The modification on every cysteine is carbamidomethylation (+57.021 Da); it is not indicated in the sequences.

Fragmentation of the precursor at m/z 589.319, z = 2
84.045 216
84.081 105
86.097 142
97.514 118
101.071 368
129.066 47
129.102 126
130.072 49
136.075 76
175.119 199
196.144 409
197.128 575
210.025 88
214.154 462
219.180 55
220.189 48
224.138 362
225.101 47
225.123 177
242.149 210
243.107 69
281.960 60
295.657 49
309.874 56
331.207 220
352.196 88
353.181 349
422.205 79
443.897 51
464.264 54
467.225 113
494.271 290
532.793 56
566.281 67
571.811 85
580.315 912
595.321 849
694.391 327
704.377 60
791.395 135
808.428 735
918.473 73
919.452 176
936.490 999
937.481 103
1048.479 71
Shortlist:
1) QLQNVTYGVR (99%)
Modifications: none
Molecular formula: C51H84N16O16
Calculated monoisotopic mass: 1176.6251 Da
Backbone bonds with an ion: 7 of 9
Annotation: y1+ (175.119), y3+ (331.207), y4+ (494.271), y5+ (595.321), y6+ (694.391), y7+ (808.428), y8+ (936.490), b2+ (242.149), y7-NH3+ (791.395), y8-H2O+ (918.473), y8-NH3+ (919.452), b2-H2O+ (224.138), b2-NH3+ (225.123), b3-H2O+ (352.196), b3-NH3+ (353.181), b4-NH3+ (467.225), a1+ (101.071), a2+ (214.154), prec-H2O++ (580.315), QN internal (243.107), immonium Q-NH3 (84.045), immonium L/I (86.097), immonium Y (136.075)

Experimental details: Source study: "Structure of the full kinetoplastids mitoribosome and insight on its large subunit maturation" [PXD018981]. Organisms in this study: Leishmania tarentolae and Trypanosoma cruzi cruzi. Protein cleavage by trypsin. The peptides were measured on Q Exactive.